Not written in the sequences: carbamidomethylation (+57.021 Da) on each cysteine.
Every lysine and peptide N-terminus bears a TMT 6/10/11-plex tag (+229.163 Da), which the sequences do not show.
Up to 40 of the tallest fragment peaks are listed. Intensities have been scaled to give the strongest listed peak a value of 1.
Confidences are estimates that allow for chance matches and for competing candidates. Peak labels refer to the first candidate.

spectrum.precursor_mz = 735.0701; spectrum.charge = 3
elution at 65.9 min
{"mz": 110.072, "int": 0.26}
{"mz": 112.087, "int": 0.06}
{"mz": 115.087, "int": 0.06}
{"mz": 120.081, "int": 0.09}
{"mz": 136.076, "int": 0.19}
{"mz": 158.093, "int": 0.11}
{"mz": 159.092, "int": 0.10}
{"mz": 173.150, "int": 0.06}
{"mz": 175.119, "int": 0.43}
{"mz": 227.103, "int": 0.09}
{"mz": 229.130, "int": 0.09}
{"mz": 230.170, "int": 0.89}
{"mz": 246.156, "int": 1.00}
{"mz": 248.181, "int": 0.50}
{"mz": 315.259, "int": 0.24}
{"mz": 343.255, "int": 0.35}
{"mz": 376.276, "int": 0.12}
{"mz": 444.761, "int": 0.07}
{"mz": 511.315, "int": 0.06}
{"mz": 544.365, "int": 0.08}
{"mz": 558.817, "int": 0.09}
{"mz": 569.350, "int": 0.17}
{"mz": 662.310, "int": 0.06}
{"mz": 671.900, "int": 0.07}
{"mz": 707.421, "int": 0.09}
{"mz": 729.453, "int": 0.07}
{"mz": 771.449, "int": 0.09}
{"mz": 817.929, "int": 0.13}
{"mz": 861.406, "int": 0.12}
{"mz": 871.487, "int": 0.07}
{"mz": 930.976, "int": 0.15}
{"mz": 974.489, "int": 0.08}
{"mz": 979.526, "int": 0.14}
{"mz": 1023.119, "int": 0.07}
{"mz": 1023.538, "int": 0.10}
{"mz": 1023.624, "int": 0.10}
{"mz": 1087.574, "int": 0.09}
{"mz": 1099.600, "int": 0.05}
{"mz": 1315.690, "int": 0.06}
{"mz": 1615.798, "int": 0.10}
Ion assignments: y1 175.119; y2 246.156; y6 662.310; y8 861.406; y9 974.489; y10 1087.574; y12 1315.690; y14²⁺ 817.929; y16²⁺ 930.976; b1 343.255; b3 569.350; b5²⁺ 444.761; b7²⁺ 558.817; b9²⁺ 671.900; b10²⁺ 707.421; b11²⁺ 771.449; b15²⁺ 979.526; y1-NH3 158.093; y2-NH3 229.130; b5-NH3 871.487; b7-NH3 1099.600; a1 315.259; PE internal 227.103; immonium R-NH3 112.087; immonium Y 136.076; tag ion 230.170
Proposed peptide: LPEYRVELLAQATEDAR
Confidence: very high
Runners-up: none found
Molecular formula: C94[13C]4H160N25[15N]O31 | Calculated mass: 2202.1847 Da | Mass error: +1.7 ppm | Matched intensity: 74% | Backbone bonds with an ion: 10 of 16 | Organism: Synechococcus elongatus | Order not fixed by the main ion series: P2-E3, Y4-R5, V6-E7, A12-D15

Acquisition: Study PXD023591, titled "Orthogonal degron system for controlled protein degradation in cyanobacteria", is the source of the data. The material is from Synechococcus elongatus PCC 7942 = FACHB-805. Proteolytic enzyme: trypsin.